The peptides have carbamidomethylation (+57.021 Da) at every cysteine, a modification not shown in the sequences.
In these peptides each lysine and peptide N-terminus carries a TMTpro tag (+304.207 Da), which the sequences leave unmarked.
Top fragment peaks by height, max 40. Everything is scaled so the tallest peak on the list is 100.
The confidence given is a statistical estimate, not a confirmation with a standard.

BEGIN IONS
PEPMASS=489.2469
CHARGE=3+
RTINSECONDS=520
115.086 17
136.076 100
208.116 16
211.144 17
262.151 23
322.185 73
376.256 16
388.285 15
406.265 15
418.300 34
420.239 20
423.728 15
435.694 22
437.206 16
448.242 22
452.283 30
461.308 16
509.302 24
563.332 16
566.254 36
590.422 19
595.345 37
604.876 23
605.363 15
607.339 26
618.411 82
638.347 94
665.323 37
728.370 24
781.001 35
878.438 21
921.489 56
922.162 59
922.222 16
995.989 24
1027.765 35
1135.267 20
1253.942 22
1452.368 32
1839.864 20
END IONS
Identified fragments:
y2 +FR 322.185
y4 +ED 566.254
y5 +V 665.323
b1 +F 452.283
b2 +G 509.302
b3 +E 638.347
imm Y 136.076
Peptide call: FGEYVEDFR
Confidence in the match: confident
Elemental formula: C62[13C]7H97N13[15N]2O20; Monoisotopic mass: 1464.7210 Da; Precursor error: -1.4 ppm; Bond coverage: 6 of 8; Source protein: GRAM domain-containing protein 4 (GRAMD4, Q6IC98); Species: Homo sapiens; Residues the ladder does not order: E6-D7, F8-R9

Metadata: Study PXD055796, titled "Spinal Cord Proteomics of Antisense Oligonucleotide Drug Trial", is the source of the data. Sample origin: Homo sapiens. Sample conditions: run type: fraction series; material: spinal cord tissue; extract: high-pH reversed-phase peptide fraction; fraction: 56. Digested with trypsin. These are HCD spectra acquired on Orbitrap Astral.